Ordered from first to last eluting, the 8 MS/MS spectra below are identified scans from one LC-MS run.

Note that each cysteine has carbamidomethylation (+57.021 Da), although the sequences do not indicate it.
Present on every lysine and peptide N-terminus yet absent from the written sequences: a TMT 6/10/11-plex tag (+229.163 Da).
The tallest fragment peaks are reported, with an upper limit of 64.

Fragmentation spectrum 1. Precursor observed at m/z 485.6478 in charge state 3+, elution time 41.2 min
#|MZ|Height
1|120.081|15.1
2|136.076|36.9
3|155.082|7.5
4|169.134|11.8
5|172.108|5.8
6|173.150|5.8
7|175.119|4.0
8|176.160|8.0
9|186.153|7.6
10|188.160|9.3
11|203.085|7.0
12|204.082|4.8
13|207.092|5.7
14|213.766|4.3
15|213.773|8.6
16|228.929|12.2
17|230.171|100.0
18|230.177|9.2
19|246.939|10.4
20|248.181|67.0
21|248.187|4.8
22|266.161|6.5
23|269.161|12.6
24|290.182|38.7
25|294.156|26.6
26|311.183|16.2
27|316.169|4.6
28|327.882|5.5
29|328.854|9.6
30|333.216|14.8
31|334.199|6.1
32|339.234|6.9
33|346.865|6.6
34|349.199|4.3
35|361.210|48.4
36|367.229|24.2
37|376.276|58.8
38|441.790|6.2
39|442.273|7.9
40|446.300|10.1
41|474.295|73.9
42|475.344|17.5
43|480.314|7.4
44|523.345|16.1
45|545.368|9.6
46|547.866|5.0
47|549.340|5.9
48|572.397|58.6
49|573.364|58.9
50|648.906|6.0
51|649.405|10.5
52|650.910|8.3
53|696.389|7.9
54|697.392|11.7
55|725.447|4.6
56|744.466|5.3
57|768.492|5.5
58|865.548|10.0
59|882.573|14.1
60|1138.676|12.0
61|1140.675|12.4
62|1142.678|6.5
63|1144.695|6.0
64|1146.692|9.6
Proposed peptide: MLVPGRPVK, 99%
Mass error: +0.5 ppm
Fragment ions: {"230.17": "tag ion", "311.18": "PGR internal", "327.88": "y7+++", "333.22": "a1", "361.21": "b1", "376.28": "y1", "441.79": "y6++", "442.27": "b6++", "446.30": "a2", "474.30": "b2", "475.34": "y2", "545.37": "a3", "547.87": "y8++", "572.40": "y3", "573.36": "b3", "768.49": "y5-NH3", "865.55": "y6-NH3", "882.57": "y6"}

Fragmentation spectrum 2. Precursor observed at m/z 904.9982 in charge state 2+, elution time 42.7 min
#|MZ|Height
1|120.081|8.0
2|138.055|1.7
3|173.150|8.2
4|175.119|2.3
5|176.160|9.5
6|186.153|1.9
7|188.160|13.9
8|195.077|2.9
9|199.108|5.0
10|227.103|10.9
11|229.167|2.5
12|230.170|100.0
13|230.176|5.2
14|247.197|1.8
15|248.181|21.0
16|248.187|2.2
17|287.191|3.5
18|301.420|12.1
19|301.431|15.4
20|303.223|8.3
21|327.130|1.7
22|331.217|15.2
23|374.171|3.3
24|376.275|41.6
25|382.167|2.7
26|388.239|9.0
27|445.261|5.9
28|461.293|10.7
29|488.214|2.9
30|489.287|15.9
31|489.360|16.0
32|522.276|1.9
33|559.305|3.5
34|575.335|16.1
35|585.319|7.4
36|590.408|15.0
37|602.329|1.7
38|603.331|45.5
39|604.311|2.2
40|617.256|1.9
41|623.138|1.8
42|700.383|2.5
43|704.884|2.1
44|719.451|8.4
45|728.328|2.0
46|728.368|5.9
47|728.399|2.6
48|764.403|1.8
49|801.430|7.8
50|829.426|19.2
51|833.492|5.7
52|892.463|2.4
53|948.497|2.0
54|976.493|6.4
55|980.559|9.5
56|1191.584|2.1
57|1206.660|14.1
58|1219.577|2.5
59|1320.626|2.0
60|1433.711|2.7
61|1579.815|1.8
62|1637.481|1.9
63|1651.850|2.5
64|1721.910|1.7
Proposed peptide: TGTNPEFNETLK, 99%
Mass error: +5.3 ppm
Fragment ions: {"120.08": "immonium F", "199.11": "PE-CO internal", "227.10": "PE internal", "230.17": "tag ion", "303.22": "a1", "331.22": "b1", "374.17": "PEF internal", "376.28": "y1", "388.24": "b2", "461.29": "a3", "488.21": "NPEF internal", "489.29": "b3", "489.36": "y2", "575.34": "a4", "585.32": "b4-H2O", "590.41": "y3", "603.33": "b4", "617.26": "PEFNE internal", "700.38": "b5", "719.45": "y4", "801.43": "a6", "829.43": "b6", "833.49": "y5", "948.50": "a7", "976.49": "b7", "980.56": "y6", "1191.58": "a9", "1206.66": "y8", "1219.58": "b9", "1320.63": "b10", "1433.71": "b11"}

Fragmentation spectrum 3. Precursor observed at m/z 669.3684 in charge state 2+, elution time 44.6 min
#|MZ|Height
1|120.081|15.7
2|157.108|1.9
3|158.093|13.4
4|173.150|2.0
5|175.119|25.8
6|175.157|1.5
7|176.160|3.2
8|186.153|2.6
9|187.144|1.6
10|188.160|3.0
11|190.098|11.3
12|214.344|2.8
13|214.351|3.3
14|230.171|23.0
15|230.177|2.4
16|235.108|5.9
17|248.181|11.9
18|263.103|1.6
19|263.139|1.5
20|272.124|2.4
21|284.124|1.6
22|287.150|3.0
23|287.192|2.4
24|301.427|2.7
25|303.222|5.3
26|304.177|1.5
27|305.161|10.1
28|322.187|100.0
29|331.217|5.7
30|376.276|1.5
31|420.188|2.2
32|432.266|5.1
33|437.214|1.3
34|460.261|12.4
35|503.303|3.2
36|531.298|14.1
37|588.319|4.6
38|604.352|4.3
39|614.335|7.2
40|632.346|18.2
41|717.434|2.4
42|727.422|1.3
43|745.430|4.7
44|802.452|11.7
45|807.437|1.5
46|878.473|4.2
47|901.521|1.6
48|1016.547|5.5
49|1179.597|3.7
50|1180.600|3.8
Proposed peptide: TEATIGVDFR, 99%
Mass error: +2.4 ppm
Fragment ions: {"120.08": "immonium F", "157.11": "y1-H2O", "158.09": "y1-NH3", "175.12": "y1", "230.17": "tag ion", "235.11": "DF-CO internal", "263.10": "DF internal", "272.12": "GVD internal", "303.22": "a1", "304.18": "y2-H2O", "305.16": "y2-NH3", "322.19": "y2", "331.22": "b1", "420.19": "y3-NH3", "432.27": "a2", "437.21": "y3", "460.26": "b2", "503.30": "a3", "531.30": "b3", "604.35": "a4", "614.34": "b4-H2O", "632.35": "b4", "717.43": "a5", "727.42": "b5-H2O", "745.43": "b5", "802.45": "b6", "807.44": "y7", "878.47": "y8", "901.52": "b7", "1016.55": "b8"}

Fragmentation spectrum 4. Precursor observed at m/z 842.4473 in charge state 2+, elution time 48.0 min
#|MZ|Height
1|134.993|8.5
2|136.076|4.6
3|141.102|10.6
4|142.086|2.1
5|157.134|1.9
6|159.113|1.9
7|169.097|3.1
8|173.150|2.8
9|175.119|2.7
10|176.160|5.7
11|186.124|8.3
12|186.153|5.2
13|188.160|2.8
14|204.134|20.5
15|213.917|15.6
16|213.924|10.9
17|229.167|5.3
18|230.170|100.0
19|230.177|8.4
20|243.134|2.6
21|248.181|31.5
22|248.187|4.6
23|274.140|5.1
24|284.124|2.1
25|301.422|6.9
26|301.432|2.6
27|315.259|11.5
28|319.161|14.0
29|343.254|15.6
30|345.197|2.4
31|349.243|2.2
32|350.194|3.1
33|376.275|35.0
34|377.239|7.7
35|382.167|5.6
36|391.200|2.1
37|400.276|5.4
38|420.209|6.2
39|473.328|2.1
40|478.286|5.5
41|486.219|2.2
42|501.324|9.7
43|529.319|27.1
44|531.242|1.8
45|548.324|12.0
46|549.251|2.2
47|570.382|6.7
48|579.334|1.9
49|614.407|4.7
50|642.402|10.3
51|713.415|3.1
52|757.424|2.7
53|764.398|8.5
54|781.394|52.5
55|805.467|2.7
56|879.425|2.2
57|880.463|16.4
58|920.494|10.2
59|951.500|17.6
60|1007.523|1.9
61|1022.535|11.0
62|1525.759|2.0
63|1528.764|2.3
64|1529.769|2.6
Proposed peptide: LGELYDSEGDK, 99%
Mass error: +1.9 ppm
Fragment ions: {"136.08": "immonium Y", "230.17": "tag ion", "315.26": "a1", "343.25": "b1", "376.28": "y1", "400.28": "b2", "501.32": "a3", "529.32": "b3", "548.32": "y3", "614.41": "a4", "642.40": "b4", "764.40": "y5", "805.47": "b5", "879.43": "y6", "920.49": "b6", "1007.52": "b7"}

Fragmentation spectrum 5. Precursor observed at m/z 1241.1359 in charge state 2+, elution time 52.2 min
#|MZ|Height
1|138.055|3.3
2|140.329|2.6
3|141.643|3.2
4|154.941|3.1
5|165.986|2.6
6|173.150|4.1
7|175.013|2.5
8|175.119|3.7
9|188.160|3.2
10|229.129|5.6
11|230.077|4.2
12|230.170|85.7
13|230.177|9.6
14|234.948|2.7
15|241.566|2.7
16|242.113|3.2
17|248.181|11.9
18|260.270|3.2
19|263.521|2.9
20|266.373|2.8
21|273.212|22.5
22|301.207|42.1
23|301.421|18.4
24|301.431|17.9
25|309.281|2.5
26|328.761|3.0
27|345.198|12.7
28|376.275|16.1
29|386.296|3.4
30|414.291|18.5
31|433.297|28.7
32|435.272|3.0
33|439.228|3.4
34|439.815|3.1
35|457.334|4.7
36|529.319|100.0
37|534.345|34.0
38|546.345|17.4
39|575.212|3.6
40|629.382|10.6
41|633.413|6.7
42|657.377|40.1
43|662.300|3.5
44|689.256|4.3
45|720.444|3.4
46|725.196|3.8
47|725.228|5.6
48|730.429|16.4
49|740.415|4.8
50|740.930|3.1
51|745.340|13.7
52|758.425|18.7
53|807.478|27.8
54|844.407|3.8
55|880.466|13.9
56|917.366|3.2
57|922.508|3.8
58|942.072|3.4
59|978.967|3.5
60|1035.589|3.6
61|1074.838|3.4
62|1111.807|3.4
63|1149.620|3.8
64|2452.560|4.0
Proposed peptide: ALDQTPGSSMDNLDSSVTGK, 99%
Mass error: +4.1 ppm
Fragment ions: {"230.08": "DN internal", "230.17": "tag ion", "242.11": "PGS internal", "273.21": "a1", "301.21": "b1", "376.28": "y1", "386.30": "a2", "414.29": "b2", "433.30": "y2", "529.32": "b3", "534.35": "y3", "575.21": "PGSSMD internal", "629.38": "a4", "633.41": "y4", "657.38": "b4", "720.44": "y5", "730.43": "a5", "740.42": "b5-H2O", "758.43": "b5", "807.48": "y6", "922.51": "y7", "1035.59": "y8"}

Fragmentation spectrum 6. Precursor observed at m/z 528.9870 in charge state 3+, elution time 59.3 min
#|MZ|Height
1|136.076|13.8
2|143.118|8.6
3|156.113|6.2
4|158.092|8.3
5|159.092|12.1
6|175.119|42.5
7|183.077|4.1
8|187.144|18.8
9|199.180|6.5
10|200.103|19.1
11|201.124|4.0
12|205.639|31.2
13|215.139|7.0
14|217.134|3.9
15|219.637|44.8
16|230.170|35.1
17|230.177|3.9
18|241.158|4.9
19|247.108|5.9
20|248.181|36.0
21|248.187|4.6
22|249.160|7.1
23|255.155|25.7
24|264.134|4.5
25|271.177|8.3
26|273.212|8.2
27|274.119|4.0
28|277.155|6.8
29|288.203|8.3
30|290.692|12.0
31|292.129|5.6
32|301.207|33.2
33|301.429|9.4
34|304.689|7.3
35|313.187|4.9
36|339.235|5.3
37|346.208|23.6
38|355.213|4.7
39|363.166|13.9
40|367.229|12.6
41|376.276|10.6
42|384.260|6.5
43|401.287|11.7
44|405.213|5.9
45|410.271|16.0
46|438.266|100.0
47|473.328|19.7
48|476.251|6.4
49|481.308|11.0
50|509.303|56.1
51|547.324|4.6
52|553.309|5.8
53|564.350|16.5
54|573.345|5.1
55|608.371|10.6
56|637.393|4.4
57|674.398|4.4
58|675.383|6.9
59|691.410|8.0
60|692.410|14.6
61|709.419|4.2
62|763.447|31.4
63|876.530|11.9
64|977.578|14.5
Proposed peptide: AHAVTLAQYLIR, 99%
Mass error: +2.6 ppm
Fragment ions: {"136.08": "immonium Y", "158.09": "y1-NH3", "175.12": "y1", "187.14": "TL-CO internal", "200.10": "AQ internal", "201.12": "VT internal", "215.14": "TL internal", "219.64": "b2++", "230.17": "tag ion", "249.16": "YL-CO internal", "255.16": "b3++", "264.13": "QY-CO internal", "271.18": "y2-NH3", "273.21": "a1", "277.16": "YL internal", "288.20": "y2", "292.13": "QY internal", "301.21": "b1", "304.69": "b4++", "313.19": "LAQ internal", "346.21": "b5-H2O++", "355.21": "b5++", "363.17": "AQY internal", "384.26": "y3-NH3", "401.29": "y3", "405.21": "QYL internal", "410.27": "a2", "438.27": "b2", "476.25": "LAQY internal", "481.31": "a3", "509.30": "b3", "547.32": "y4-NH3", "564.35": "y4", "608.37": "b4", "675.38": "y5-NH3", "691.41": "b5-H2O", "692.41": "y5", "709.42": "b5", "763.45": "y6", "876.53": "y7", "977.58": "y8"}

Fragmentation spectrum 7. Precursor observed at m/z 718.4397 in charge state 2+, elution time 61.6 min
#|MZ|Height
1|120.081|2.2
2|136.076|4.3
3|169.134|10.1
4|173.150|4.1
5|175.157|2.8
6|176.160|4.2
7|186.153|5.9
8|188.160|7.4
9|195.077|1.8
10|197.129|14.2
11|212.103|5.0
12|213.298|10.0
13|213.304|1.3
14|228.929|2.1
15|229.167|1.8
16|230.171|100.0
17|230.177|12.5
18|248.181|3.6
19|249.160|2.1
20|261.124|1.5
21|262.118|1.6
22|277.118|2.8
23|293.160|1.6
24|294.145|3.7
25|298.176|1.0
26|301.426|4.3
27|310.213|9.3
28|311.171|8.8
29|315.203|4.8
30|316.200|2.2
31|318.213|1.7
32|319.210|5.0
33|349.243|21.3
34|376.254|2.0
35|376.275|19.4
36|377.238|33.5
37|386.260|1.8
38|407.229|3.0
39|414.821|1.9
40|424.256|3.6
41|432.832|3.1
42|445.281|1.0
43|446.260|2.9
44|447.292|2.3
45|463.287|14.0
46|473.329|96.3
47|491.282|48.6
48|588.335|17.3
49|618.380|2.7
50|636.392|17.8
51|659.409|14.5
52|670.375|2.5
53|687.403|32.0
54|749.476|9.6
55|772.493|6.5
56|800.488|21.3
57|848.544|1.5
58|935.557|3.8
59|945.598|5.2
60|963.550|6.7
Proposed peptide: FNPVLYPK, 99%
Mass error: +0.5 ppm
Fragment ions: {"120.08": "immonium F", "136.08": "immonium Y", "169.13": "PV-CO internal", "197.13": "PV internal", "212.10": "NP internal", "230.17": "tag ion", "261.12": "YP internal", "310.21": "PVL internal", "311.17": "NPV internal", "349.24": "a1", "376.28": "y1", "377.24": "b1", "424.26": "NPVL internal", "463.29": "a2", "473.33": "y2", "491.28": "b2", "588.34": "b3", "618.38": "y3-H2O", "636.39": "y3", "659.41": "a4", "670.38": "b4-NH3", "687.40": "b4", "749.48": "y4", "772.49": "a5", "800.49": "b5", "848.54": "y5", "935.56": "a6", "945.60": "y6", "963.55": "b6"}

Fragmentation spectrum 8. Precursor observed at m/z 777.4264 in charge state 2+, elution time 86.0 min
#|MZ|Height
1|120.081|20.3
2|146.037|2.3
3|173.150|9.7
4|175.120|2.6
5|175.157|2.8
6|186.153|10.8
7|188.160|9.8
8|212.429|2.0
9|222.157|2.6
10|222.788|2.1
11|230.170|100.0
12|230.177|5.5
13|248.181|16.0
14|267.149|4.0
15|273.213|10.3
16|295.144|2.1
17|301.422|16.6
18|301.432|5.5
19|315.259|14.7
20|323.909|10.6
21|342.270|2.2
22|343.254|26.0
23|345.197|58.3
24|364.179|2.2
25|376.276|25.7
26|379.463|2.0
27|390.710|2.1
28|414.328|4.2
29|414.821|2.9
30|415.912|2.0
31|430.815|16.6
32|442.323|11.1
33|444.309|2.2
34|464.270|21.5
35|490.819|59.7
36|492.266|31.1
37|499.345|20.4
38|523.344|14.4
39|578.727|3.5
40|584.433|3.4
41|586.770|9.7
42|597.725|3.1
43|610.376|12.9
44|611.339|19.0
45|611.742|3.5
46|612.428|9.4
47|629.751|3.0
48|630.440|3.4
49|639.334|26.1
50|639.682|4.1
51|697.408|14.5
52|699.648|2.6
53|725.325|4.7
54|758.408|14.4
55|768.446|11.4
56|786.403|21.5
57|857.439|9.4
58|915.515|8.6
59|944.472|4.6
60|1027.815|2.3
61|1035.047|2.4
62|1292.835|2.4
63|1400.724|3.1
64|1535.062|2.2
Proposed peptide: DFFFASSFK, 99%
Mass error: +3.3 ppm
Fragment ions: {"120.08": "immonium F", "230.17": "tag ion", "345.20": "b1", "376.28": "y1", "464.27": "a2", "492.27": "b2", "523.34": "y2", "610.38": "y3", "611.34": "a3", "639.33": "b3", "697.41": "y4", "758.41": "a4", "768.45": "y5", "786.40": "b4", "857.44": "b5", "915.52": "y6", "944.47": "b6"}

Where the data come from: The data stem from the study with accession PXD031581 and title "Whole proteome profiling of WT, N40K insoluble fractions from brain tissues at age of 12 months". Species of origin: Mus musculus. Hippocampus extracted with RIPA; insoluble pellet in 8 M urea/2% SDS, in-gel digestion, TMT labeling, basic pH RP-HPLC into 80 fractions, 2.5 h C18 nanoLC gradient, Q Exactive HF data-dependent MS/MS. The sample: run type: fraction series; material: hippocampus; time: 12 months of age; extract: RIPA-insoluble fraction (8 M urea, 2% SDS); tmt mix: wild type and N40K transgenic; fraction: 36. Protein cleavage by trypsin. The peptide ions were fragmented by HCD; the mass spectrometer was Q Exactive HF.